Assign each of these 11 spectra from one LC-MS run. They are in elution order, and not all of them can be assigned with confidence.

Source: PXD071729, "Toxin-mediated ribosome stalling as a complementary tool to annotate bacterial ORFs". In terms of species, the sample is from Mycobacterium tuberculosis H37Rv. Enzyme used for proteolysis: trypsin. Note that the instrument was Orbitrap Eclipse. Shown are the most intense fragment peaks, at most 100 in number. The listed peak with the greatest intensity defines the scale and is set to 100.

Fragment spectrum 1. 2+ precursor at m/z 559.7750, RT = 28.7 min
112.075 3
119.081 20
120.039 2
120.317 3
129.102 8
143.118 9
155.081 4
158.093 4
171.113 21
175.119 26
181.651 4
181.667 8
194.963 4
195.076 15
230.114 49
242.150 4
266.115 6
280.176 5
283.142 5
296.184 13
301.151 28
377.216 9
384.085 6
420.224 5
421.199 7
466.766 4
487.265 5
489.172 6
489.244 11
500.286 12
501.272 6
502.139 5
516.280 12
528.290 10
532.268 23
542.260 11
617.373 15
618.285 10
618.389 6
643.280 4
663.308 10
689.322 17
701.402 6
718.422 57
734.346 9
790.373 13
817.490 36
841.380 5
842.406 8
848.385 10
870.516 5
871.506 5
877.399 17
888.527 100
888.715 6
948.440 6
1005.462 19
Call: LGASTAEAQDR [0.99]
Measured neutral mass: 1117.535 Da
Interpreted peaks:
m/z 175.119: y(1)
m/z 489.244: y(4)
m/z 618.285: y(5)
m/z 689.322: y(6)
m/z 790.373: y(7)
m/z 877.399: y(8)
m/z 948.440: y(9)
m/z 1005.462: y(10)
m/z 171.113: b(2)
m/z 242.150: b(3)
m/z 501.272: b(6)
m/z 158.093: y(1)-17
m/z 143.118: a(2)

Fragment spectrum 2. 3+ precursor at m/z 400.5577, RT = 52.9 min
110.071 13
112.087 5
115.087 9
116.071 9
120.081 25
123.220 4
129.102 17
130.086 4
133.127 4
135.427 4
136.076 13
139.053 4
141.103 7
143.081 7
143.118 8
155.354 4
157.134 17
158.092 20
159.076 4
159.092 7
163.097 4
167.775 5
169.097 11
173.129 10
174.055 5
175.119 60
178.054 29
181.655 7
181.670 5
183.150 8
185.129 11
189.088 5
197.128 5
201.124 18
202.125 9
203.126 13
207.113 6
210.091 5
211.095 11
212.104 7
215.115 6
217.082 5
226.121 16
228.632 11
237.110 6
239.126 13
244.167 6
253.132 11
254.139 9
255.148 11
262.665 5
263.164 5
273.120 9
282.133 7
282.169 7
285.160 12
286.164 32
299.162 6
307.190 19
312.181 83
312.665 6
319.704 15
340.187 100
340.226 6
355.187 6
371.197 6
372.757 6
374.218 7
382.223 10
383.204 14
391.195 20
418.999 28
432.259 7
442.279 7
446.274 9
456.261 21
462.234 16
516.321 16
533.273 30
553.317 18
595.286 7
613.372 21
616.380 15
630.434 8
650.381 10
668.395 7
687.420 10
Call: ALRDPLAATDR as its M+1 isotope [0.99]
Measured neutral mass: 1198.651 Da (M+1 peak)
Interpreted peaks:
m/z 175.119: y(1)
m/z 391.195: y(3)
m/z 462.234: y(4)
m/z 533.273: y(5)
m/z 185.129: b(2)
m/z 456.261: b(4)
m/z 228.632: b(4)^2
m/z 553.317: b(5)
m/z 158.092: y(1)-17
m/z 273.120: y(2)-17
m/z 157.134: a(2)
m/z 112.087: immonium R-17

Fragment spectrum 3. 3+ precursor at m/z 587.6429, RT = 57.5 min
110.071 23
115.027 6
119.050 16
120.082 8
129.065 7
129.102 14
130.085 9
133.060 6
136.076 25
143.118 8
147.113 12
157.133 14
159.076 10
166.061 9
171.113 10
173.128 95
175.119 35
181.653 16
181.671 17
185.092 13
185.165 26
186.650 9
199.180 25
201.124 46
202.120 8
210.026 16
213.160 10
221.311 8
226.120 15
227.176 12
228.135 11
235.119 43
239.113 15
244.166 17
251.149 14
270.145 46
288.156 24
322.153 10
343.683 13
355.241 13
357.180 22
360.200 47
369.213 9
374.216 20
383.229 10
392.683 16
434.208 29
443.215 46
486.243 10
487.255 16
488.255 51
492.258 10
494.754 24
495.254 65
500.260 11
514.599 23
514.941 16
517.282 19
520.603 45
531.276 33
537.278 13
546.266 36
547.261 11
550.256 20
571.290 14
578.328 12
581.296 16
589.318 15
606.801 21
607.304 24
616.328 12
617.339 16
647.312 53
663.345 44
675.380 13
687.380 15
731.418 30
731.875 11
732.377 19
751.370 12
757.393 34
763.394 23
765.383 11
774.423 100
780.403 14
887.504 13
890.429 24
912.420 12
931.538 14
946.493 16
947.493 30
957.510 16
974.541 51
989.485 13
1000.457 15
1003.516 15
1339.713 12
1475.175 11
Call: LSPHLLVDTHTGDQAR as its M+1 isotope [0.99]
Measured neutral mass: 1759.907 Da (M+1 peak)
Interpreted peaks:
m/z 175.119: y(1)
m/z 374.216: y(3)
m/z 546.266: y(5)
m/z 647.312: y(6)
m/z 392.683: y(7)^2
m/z 443.215: y(8)^2
m/z 1000.457: y(9)
m/z 550.256: y(10)^2
m/z 606.801: y(11)^2
m/z 663.345: y(12)^2
m/z 731.875: y(13)^2
m/z 488.255: y(13)^3
m/z 780.403: y(14)^2
m/z 520.603: y(14)^3
m/z 201.124: b(2)
m/z 434.208: y(8)-18^2
m/z 173.128: a(2)
m/z 581.296: parent-18^3
m/z 322.153: SPH internal
m/z 675.380: PHLLVD internal
m/z 110.071: immonium H
m/z 607.304: y(11)^2 isotope
m/z 732.377: y(13)^2 isotope

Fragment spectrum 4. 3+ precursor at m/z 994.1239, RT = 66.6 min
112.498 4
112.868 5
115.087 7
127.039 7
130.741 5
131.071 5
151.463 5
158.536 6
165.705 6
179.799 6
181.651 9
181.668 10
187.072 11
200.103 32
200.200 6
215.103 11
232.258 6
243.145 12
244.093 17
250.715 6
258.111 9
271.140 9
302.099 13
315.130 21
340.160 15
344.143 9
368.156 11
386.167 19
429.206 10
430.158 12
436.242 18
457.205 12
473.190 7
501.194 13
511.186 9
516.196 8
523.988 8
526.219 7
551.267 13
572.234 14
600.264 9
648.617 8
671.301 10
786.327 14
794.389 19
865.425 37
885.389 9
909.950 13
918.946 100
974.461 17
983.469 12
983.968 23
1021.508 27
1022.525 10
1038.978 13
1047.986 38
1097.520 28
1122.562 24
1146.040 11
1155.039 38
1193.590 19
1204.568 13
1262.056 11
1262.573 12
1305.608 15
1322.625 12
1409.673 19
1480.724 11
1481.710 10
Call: AAGADADVDVEEPSTAASEATGVAKDDSTTK as its M+1 isotope [0.99]
Measured neutral mass: 2979.350 Da (M+1 peak)
Interpreted peaks:
m/z 436.242: y(4)
m/z 551.267: y(5)
m/z 794.389: y(7)
m/z 865.425: y(8)
m/z 1021.508: y(10)
m/z 1122.562: y(11)
m/z 1193.590: y(12)
m/z 1409.673: y(14)
m/z 1480.724: y(15)
m/z 918.946: y(19)^2
m/z 983.469: y(20)^2
m/z 1047.986: y(21)^2
m/z 1097.520: y(22)^2
m/z 1155.039: y(23)^2
m/z 1204.568: y(24)^2
m/z 200.103: b(3)
m/z 271.140: b(4)
m/z 386.167: b(5)
m/z 457.205: b(6)
m/z 572.234: b(7)
m/z 671.301: b(8)
m/z 786.327: b(9)
m/z 885.389: b(10)
m/z 1305.608: y(13)-17
m/z 974.461: y(20)-18^2
m/z 1038.978: y(21)-18^2
m/z 1146.040: y(23)-18^2
m/z 368.156: b(5)-18
m/z 115.087: a(2)
m/z 243.145: a(4)
m/z 187.072: AD internal
m/z 215.103: DV internal
m/z 244.093: GAD internal
m/z 258.111: ADA internal
m/z 302.099: DAD internal
m/z 315.130: AGAD internal
m/z 344.143: DVE internal
m/z 473.190: DVEE internal
m/z 983.968: y(20)^2 isotope

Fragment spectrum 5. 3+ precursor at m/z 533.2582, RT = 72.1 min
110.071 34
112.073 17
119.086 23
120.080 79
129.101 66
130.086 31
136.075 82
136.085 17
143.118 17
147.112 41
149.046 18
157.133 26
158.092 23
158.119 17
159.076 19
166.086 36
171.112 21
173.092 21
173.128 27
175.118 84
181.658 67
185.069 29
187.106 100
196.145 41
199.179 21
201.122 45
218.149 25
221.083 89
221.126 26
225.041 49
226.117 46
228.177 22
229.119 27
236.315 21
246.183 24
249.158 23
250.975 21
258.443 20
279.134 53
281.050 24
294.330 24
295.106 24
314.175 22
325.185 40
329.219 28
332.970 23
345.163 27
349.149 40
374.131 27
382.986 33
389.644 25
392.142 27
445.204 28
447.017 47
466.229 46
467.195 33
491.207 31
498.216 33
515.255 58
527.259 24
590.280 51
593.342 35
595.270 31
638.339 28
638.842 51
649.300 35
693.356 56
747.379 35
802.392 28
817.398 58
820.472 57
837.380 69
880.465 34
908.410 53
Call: EFDVVVAGGQESMTK as its M+1 isotope [0.99]
Measured neutral mass: 1596.753 Da (M+1 peak)
Interpreted peaks:
m/z 147.112: y(1)
m/z 466.229: y(4)
m/z 595.270: y(5)
m/z 837.380: y(8)
m/z 908.410: y(9)
m/z 392.142: b(3)
m/z 491.207: b(4)
m/z 590.280: b(5)
m/z 817.398: b(8)
m/z 129.101: y(1)-18
m/z 130.086: y(1)-17
m/z 374.131: b(3)-18
m/z 120.080: immonium F

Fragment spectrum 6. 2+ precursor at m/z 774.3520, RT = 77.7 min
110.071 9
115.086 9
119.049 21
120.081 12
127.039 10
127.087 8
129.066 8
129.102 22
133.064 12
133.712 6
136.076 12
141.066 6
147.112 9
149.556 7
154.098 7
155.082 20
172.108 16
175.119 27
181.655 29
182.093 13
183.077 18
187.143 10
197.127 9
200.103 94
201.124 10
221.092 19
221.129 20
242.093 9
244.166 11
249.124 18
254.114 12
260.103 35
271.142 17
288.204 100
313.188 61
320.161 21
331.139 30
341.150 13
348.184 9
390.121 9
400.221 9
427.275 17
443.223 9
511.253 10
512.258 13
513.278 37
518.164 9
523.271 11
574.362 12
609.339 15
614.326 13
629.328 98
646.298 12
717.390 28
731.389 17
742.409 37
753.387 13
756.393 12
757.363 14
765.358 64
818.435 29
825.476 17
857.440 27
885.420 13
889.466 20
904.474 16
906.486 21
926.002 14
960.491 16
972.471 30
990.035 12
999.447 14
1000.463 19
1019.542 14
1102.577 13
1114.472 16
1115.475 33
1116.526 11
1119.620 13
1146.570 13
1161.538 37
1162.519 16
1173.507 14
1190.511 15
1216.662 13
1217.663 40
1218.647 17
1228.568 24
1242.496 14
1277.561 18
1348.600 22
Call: QAASW(diox)DDLPEDIR [0.90]
Measured neutral mass: 1546.689 Da
Interpreted peaks:
m/z 175.119: y(1)
m/z 288.204: y(2)
m/z 629.328: y(5)
m/z 742.409: y(6)
m/z 857.440: y(7)
m/z 972.471: y(8)
m/z 1277.561: y(10)
m/z 1348.600: y(11)
m/z 200.103: b(2)
m/z 271.142: b(3)
m/z 1173.507: y(9)-17
m/z 182.093: b(2)-18
m/z 183.077: b(2)-17
m/z 254.114: b(3)-17
m/z 341.150: b(4)-17
m/z 1242.496: b(11)-18
m/z 172.108: a(2)
m/z 765.358: parent-18^2

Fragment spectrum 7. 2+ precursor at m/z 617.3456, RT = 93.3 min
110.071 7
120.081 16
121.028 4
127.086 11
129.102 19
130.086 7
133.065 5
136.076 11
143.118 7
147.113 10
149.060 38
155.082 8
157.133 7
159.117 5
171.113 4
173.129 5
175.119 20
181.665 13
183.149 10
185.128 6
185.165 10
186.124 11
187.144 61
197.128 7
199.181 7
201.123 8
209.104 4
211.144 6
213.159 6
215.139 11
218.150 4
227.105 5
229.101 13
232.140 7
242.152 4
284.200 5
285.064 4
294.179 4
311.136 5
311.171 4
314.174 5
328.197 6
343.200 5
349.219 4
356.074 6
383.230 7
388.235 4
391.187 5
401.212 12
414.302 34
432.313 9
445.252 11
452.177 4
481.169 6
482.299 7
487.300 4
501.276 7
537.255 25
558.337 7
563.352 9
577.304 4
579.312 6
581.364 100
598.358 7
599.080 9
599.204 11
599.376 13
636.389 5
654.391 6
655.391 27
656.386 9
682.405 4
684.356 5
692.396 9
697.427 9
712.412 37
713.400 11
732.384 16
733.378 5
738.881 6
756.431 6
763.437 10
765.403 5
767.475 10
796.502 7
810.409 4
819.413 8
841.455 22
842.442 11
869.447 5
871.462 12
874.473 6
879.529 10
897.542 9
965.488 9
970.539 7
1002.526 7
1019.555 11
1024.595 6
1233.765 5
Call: TIQQAIELW(kyn)K [0.40]; none of these [0.60]
Measured neutral mass: 1232.677 Da
Interpreted peaks:
m/z 147.113: y(1)
m/z 579.312: y(4)
m/z 692.396: y(5)
m/z 763.437: y(6)
m/z 1019.555: y(8)
m/z 215.139: b(2)
m/z 343.200: b(3)
m/z 129.102: y(1)-18
m/z 130.086: y(1)-17
m/z 874.473: y(7)-17
m/z 1002.526: y(8)-17
m/z 501.276: y(8)-18^2
m/z 197.128: b(2)-18
m/z 187.144: a(2)

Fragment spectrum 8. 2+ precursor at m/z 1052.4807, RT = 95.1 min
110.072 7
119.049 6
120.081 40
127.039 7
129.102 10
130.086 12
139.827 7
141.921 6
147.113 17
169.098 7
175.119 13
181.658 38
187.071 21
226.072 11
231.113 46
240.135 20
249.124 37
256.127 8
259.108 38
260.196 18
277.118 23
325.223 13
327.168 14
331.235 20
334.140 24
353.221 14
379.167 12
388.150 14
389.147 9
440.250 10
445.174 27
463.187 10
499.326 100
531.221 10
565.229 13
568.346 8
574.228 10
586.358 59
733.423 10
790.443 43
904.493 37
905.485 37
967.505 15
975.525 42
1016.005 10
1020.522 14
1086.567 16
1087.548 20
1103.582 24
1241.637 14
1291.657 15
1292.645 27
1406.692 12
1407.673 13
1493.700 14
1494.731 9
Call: EFEGFSDGMQANGFSPAAIK as its M+1 isotope [0.99]
Measured neutral mass: 2102.947 Da (M+1 peak)
Interpreted peaks:
m/z 147.113: y(1)
m/z 260.196: y(2)
m/z 331.235: y(3)
m/z 499.326: y(5)
m/z 586.358: y(6)
m/z 733.423: y(7)
m/z 790.443: y(8)
m/z 904.493: y(9)
m/z 975.525: y(10)
m/z 1103.582: y(11)
m/z 1291.657: y(13)
m/z 1406.692: y(14)
m/z 1493.700: y(15)
m/z 277.118: b(2)
m/z 463.187: b(4)
m/z 129.102: y(1)-18
m/z 130.086: y(1)-17
m/z 568.346: y(6)-18
m/z 1086.567: y(11)-17
m/z 259.108: b(2)-18
m/z 388.150: b(3)-18
m/z 445.174: b(4)-18
m/z 249.124: a(2)
m/z 169.098: PA internal
m/z 187.071: EG internal
m/z 240.135: PAA internal
m/z 327.168: SPAA internal
m/z 334.140: FEG internal
m/z 353.221: PAAI internal
m/z 120.081: immonium F

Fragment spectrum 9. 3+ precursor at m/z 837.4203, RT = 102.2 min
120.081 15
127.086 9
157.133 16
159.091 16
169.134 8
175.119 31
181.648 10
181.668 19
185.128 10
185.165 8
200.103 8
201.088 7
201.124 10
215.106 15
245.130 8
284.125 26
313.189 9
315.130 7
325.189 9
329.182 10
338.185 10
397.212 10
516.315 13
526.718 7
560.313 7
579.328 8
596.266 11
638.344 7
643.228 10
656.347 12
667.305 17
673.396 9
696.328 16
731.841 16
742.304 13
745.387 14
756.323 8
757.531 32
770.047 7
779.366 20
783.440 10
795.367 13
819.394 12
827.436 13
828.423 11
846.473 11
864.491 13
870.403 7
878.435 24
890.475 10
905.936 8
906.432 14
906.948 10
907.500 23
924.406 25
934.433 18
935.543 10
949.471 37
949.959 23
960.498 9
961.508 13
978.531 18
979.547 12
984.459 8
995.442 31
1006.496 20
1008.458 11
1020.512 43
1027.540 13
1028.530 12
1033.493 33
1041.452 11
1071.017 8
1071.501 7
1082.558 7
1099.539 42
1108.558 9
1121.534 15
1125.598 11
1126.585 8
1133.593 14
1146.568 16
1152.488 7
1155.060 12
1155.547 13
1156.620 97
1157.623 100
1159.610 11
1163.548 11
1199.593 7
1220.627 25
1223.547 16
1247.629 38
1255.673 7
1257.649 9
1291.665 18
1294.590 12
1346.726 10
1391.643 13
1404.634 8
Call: LAQGELSTSDDHVPVDITDLLDR as its M+1 isotope [0.90]
Measured neutral mass: 2509.239 Da (M+1 peak)
Interpreted peaks:
m/z 175.119: y(1)
m/z 516.315: y(4)
m/z 960.498: y(8)
m/z 1156.620: y(10)
m/z 1255.673: y(11)
m/z 905.936: y(16)^2
m/z 949.471: y(17)^2
m/z 185.128: b(2)
m/z 313.189: b(3)
m/z 745.387: y(13)-18^2
m/z 870.403: b(9)-17
m/z 984.459: b(10)-18
m/z 157.133: a(2)
m/z 906.432: y(16)^2 isotope
m/z 961.508: y(8) isotope
m/z 1157.623: y(10) isotope

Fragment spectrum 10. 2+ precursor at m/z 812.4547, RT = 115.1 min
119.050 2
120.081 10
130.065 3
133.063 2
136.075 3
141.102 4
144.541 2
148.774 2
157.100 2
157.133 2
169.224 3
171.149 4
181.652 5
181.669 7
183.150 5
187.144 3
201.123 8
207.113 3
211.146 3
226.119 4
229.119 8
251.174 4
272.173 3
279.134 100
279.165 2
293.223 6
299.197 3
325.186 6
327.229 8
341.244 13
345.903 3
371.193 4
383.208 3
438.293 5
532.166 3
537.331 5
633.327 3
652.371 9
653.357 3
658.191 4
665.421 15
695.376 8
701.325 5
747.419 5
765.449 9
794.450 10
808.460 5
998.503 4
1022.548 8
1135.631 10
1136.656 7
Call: DIVGPVAIEQLPIPY [0.70]; none of these [0.30]
Measured neutral mass: 1622.895 Da
Interpreted peaks:
m/z 279.134: y(2)
m/z 229.119: b(2)
m/z 652.371: b(7)
m/z 765.449: b(8)
m/z 1022.548: b(10)
m/z 1135.631: b(11)
m/z 201.123: a(2)
m/z 183.150: LP-28 internal
m/z 211.146: LP internal
m/z 325.186: GPVA internal
m/z 371.193: IEQ internal
m/z 136.075: immonium Y

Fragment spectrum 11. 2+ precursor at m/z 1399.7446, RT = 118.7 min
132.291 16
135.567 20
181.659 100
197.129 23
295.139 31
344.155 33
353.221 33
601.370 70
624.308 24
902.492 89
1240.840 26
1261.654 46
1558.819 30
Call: FTGANPTVPVVGVPSLPFDVSDLEALR as its M+1 isotope [0.60]; none of these [0.40]
Measured neutral mass: 2797.475 Da (M+1 peak)
Interpreted peaks:
m/z 601.370: y(5)
m/z 902.492: y(8)
m/z 1261.654: y(11)
m/z 1558.819: y(14)
m/z 197.129: VP internal
m/z 344.155: TGAN internal
m/z 353.221: PVVG internal